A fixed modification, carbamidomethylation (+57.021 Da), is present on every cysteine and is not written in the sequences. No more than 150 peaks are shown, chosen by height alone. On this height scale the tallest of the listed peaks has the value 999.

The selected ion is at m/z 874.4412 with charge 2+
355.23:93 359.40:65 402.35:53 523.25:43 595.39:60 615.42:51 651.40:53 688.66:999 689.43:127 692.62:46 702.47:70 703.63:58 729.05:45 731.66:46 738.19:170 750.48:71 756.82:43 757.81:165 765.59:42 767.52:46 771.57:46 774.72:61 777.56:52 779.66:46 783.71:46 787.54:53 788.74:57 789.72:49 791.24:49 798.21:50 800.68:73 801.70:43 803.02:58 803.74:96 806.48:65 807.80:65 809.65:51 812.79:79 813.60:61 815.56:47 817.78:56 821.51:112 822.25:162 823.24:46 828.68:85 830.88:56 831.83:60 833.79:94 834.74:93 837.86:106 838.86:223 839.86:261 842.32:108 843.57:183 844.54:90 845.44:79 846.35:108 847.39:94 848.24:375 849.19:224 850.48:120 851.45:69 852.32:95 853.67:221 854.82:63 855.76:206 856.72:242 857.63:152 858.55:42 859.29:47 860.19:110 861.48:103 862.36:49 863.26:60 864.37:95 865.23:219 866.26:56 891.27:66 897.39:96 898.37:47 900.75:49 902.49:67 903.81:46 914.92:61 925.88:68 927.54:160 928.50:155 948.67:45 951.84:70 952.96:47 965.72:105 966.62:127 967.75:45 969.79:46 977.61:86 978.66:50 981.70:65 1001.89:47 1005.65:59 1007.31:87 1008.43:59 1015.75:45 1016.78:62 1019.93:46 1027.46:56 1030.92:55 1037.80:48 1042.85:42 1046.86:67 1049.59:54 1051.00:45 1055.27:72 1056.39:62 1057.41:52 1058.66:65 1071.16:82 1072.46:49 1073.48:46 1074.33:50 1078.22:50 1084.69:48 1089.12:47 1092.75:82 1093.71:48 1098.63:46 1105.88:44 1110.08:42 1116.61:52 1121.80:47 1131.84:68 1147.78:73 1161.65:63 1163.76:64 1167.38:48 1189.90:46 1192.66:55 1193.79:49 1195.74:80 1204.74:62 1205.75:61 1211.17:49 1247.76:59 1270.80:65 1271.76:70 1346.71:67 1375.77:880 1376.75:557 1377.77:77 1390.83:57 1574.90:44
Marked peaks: 402.35 -> y3 +VQR, 615.42 -> y5 +NV, 702.47 -> y6 +S, 977.61 -> y8 +QF, 1092.75 -> y9 +D, 1375.77 -> y11 +PW, 688.66 -> y11(2+), 738.19 -> y12(2+) +V, 838.86 -> y14(2+) +TT, 1346.71 -> b12, 355.23 -> b4-18, 978.66 -> y8 13C, 1093.71 -> y9 13C, 1376.75 -> y11 13C
Top candidate: ATTVPWDQFSNVVQR
Confidence: near certain
Chemical formula: C78H118N22O24
Monoisotopic mass: 1746.8689 Da
Matched intensity: 25%
Bonds covered: 8 of 14
Taxon: Leishmania infantum

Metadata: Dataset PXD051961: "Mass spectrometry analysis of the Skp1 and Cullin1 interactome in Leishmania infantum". Species of origin: Leishmania infantum. The sample: material: promastigote cells; genotype: 3xmyc-mCherry::CUL1 tagged; treatment: anti-myc pull-down, bait CUL1; extract: anti-myc immunoprecipitate, on-bead tryptic digest. Enzyme used for proteolysis: trypsin. Run on LTQ Orbitrap Velos, fragmented with CID. MS2 resolution: low (0.5 m/z tolerance).